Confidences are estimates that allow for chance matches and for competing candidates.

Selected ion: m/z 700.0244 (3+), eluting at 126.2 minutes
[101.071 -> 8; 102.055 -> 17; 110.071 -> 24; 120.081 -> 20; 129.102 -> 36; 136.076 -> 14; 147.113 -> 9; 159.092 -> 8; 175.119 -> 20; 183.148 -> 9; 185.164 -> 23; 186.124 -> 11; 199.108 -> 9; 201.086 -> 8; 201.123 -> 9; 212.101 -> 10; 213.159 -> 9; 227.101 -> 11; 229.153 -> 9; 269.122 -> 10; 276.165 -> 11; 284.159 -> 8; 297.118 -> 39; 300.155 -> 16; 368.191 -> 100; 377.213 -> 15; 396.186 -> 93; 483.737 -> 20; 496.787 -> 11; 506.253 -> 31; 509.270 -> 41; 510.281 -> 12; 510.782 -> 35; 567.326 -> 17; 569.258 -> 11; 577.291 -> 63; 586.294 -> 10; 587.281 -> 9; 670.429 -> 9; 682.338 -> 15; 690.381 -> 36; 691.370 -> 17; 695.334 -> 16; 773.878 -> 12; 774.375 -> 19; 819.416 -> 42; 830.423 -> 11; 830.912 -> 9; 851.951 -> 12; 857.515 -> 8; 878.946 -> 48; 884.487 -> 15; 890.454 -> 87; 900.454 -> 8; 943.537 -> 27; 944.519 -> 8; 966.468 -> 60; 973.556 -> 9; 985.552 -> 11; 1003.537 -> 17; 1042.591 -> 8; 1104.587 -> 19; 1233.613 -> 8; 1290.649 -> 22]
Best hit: [Gln->pyro-Glu]-QAGGVLDAIGETIAEIAETTR [99%]
PTMs: cyclisation to pyroglutamate on the N-terminus; Calculated mass: 2097.0590 Da; Precursor error: -3.6 ppm; Intensity explained: 56%; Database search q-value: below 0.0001; Neutral mass: 2097.051 Da; Residues the ladder does not order: Q1-G4, D7-A8, G10-E11
Annotation: y(1) +R 175.119; y(2) +T 276.165; y(3) +T 377.213; y(4) +E 506.253; y(5) +A 577.291; y(6) +I 690.381; y(7) +E 819.416; y(8) +A 890.454; y(9) +I 1003.537; y(10) +T 1104.587; y(12) +GE 1290.649; y(16)^2 851.951; b(4) 297.118; b(5) +V 396.186; b(6) +L 509.270; b(8) +DA 695.334; a(3) 212.101; a(4) 269.122; a(5) 368.191; int(VL-CO) 185.164; int(AE) 201.086; int(VL) 213.159; int(LDA) 300.155; immonium Q 101.071; immonium E 102.055

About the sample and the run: Sample conditions: material: tempeh; extract: SDS lysate, S-Trap tryptic peptides. Digested with trypsin. MS2 spectra: HCD, acquired on Orbitrap Exploris 480.